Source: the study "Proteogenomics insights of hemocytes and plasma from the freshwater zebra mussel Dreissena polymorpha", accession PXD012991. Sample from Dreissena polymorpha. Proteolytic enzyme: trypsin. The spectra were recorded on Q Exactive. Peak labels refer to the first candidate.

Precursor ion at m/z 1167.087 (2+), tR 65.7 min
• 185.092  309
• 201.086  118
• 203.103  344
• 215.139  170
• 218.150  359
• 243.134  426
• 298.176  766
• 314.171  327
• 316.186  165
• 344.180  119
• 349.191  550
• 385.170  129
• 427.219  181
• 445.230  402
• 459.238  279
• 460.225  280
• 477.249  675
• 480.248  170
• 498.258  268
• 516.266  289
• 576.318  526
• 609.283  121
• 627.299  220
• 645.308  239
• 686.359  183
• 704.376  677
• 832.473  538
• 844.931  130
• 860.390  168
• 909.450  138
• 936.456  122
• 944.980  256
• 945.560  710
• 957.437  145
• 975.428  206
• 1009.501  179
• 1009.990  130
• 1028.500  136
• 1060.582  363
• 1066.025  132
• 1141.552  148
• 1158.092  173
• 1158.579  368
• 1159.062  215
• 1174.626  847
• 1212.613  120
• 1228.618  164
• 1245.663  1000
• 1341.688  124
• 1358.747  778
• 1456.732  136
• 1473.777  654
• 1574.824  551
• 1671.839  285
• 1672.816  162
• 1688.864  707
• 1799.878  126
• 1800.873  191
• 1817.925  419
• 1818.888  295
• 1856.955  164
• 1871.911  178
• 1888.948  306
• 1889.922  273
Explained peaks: y2 +AK = 218.150, y3 +M = 349.191, y4 +Q = 477.249, y5 +V = 576.318, y6 +Q = 704.376, y7 +K = 832.473, y8 +L = 945.560, y9 +D = 1060.582, y10 +N = 1174.626, y11 +A = 1245.663, y12 +L = 1358.747, y13 +D = 1473.777, y14 +T = 1574.824, y15 +N = 1688.864, y15++ = 844.931, y16++ +E = 909.450, y17 +A = 1888.948, y17++ = 944.980, y18++ +E = 1009.501, b2 +TT = 203.103, b3 +L = 316.186, b4 +E = 445.230, b5 +A = 516.266, b6 +E = 645.308, b9 +NTD = 975.428, y4-H2O = 459.238, y4-NH3 = 460.225, y15-NH3 = 1671.839, y16-NH3 = 1800.873, y17-NH3 = 1871.911, y17-NH3++ = 936.456, b2-H2O = 185.092, b3-H2O = 298.176, b4-H2O = 427.219, b5-H2O = 498.258, b6-H2O = 627.299, precursor-H2O++ = 1158.092, precursor-NH3++ = 1158.579, int. EA = 201.086, int. TL = 215.139, int. LE = 243.134, int. LEA = 314.171, int. TLE = 344.180
Leading candidate: TTLEAENTDLANDLKQVQMAK (prob. 0.99)
Intensity explained: 82%
Cleavages seen: 18 of 20
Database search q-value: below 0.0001
Source protein: Myosin motor domain-containing protein (DPMN_026642, A0A9D4RDQ0)
Protein positions: 1120-1140
Protein's organism: Dreissena polymorpha
Order not shown by the fragments: A20-K21